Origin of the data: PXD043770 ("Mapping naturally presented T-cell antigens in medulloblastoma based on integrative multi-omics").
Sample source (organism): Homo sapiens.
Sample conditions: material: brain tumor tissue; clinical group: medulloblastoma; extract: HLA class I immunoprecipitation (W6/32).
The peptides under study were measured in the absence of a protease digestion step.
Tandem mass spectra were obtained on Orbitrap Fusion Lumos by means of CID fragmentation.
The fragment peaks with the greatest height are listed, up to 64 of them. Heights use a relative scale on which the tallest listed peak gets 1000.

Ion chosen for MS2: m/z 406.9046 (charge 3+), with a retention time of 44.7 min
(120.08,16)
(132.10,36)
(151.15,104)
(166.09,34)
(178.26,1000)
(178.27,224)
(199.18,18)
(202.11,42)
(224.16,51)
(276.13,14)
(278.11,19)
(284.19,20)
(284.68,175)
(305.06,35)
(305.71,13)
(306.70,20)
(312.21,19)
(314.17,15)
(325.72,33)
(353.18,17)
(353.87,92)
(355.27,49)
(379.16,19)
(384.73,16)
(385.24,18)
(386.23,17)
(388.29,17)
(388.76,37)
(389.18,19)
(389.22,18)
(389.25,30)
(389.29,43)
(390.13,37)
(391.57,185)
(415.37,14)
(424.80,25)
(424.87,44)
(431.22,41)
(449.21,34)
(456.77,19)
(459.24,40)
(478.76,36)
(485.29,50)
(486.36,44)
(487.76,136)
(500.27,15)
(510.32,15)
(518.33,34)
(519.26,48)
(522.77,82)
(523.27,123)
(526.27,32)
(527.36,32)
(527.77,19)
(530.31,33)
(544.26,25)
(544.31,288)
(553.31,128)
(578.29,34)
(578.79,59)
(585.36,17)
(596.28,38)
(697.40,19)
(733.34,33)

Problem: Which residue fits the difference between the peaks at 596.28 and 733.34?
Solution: The gap amounts to 137.06; the matching residue is histidine (H) at residue mass 137.06.

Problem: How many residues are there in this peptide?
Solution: Residues: 9.

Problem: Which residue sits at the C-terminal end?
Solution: Leucine or isoleucine (L/I)

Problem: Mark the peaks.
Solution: 120.08 = Imm-F, 132.10 = y1+, 312.21 = y5++, 431.22 = b6++, 449.21 = b3+, 478.76 = b7-H2O++, 486.36 = y4+, 487.76 = b7++, 544.31 = b8++, 596.28 = b4+, 733.34 = b5+

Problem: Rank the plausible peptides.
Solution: REYFHKLLI
Posterior probability: 99%
Close rivals: none

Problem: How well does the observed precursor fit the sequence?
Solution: By calculation the m/z is 406.9046, which means an error of -0.1 ppm.

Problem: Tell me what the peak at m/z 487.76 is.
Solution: m/z 487.76 is due to b7++, that is, the first 7 residues (REYFHKL), charge 2+.

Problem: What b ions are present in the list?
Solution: b3, b4, b5, b6, b7 and b8.

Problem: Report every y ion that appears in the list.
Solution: y1, y4 and y5.